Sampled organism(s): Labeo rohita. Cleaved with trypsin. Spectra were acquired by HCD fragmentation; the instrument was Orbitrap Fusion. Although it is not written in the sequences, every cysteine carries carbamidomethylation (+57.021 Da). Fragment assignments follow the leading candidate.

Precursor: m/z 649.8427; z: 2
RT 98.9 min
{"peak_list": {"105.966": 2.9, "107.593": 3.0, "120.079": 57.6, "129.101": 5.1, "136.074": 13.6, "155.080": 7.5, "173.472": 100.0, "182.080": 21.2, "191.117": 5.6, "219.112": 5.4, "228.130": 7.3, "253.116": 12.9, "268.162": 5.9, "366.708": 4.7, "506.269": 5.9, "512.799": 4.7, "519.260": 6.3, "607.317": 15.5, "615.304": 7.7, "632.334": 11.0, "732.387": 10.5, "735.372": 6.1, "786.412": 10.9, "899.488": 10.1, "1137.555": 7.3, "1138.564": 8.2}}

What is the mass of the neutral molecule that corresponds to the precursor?
1297.671 Da, which is the difference m/z − 1.00728 multiplied by 2.

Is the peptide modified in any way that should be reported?
No, nothing to report.

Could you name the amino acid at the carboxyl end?
Residue: tyrosine (Y).

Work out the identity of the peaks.
120.079 = F immonium, 136.074 = Y immonium, 155.080 = int(PG), 182.080 = y1, 191.117 = int(FA-CO), 219.112 = int(FA), 228.130 = b2, 253.116 = y2, 268.162 = int(LPG), 519.260 = b4, 615.304 = b5-NH3, 632.334 = b5, 786.412 = b7, 899.488 = b8

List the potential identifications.
QVYQLPGLFAY [0.99]

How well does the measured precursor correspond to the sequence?
Theoretical m/z = 649.8426, thus error = +0.1 ppm.